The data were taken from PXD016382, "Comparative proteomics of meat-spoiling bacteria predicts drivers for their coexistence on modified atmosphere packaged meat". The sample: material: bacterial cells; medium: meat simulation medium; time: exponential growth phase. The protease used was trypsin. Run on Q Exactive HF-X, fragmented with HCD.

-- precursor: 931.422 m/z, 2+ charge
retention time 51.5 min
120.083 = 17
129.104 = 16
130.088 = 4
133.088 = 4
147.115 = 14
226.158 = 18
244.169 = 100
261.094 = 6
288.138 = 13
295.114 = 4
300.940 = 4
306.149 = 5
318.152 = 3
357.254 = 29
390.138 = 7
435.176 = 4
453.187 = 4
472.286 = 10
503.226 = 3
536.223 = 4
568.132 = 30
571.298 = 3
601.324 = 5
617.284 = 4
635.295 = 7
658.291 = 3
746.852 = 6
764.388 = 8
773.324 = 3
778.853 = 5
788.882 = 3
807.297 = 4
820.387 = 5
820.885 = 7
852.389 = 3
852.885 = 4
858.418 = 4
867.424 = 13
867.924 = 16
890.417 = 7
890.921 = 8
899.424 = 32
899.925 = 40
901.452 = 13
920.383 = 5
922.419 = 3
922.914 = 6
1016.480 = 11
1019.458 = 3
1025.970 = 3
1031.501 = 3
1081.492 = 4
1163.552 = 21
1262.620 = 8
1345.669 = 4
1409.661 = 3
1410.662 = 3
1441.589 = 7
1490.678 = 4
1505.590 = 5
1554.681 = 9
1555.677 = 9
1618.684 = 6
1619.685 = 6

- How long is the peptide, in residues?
  Residue count: 15.

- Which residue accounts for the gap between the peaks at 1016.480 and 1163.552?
  The difference is 147.072, which corresponds to phenylalanine (F), residue mass 147.068.

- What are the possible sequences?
  GTFM[+15.9949]M[+15.9949]VFDHYEDLPK, 0.99

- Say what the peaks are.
  y1	147.115
y2	244.169
y3	357.254
y4	472.286
y5	601.324
y6	764.388
y7	901.452
y8	1016.480
y9	1163.552
y10	1262.620
y11	1409.661
y12++	778.853
y13++	852.389
b3	306.149
b4	453.187
b12	1505.590
b13	1618.684
y1-H2O	129.104
y1-NH3	130.088
y2-H2O	226.158
y12-CH4SO++	746.852
y13-CH4SO++	820.387
b3-H2O	288.138
b4-H2O	435.176
b5-CH4SO	536.223
b6-CH4SO	635.295
b12-CH4SO	1441.589
b13-CH4SO	1554.681
precursor-CH4SO++	899.424
precursor-H2O++	922.419
precursor-NH3++	922.914
internal FM[+15.9949]	295.114
F immonium	120.083
y13-CH4SO++ 13C	820.885
y13++ 13C	852.885
precursor-CH4SO++ 13C	899.925
y11 13C	1410.662
b13-CH4SO 13C	1555.677
b13 13C	1619.685

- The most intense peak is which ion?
  Ion: y2. m/z: 244.169. Corresponds to the last 2 residues (PK), charge 1+.

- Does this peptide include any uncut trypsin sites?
  None present.